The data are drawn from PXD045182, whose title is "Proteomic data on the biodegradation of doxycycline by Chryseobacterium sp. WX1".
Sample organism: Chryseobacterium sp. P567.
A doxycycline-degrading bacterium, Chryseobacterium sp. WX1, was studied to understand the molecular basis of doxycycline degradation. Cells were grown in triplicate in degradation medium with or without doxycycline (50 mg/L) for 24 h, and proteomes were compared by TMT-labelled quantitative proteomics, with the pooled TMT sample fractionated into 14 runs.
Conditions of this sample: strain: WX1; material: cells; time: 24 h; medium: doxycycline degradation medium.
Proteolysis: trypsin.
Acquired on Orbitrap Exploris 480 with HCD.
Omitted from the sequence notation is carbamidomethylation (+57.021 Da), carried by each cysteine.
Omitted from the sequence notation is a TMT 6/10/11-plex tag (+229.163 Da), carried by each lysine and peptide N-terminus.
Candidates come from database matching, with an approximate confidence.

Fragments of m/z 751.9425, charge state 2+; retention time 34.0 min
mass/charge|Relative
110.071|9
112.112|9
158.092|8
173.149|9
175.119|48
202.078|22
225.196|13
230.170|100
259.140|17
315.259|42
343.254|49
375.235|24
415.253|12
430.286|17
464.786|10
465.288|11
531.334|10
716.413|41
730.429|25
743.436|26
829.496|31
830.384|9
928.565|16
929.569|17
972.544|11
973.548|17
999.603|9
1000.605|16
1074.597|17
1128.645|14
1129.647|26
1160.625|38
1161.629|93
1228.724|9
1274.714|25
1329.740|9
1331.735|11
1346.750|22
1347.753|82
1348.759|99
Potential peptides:
- ISTGQIVAEVTR - 99%
Modified residues: only the fixed ones | Theoretical neutral mass: 1501.8667 Da | Error: +2.5 ppm | Protein match: Siderophore-interacting protein (EU348_09345, A0A411DLY3) | Position in protein: 4-15 | Precursor neutral mass: 1501.870 Da
Annotated peaks: 158.092 (y1-NH3) | 175.119 (y1) | 230.170 (intact tag) | 259.140 (y2-NH3) | 315.259 (a1) | 343.254 (b1) | 375.235 (y3) | 430.286 (b2) | 531.334 (b3) | 716.413 (b5) | 829.496 (b6) | 928.565 (b7) | 929.569 (b7 M+1) | 972.544 (y9) | 999.603 (b8) | 1128.645 (b9) | 1160.625 (y11)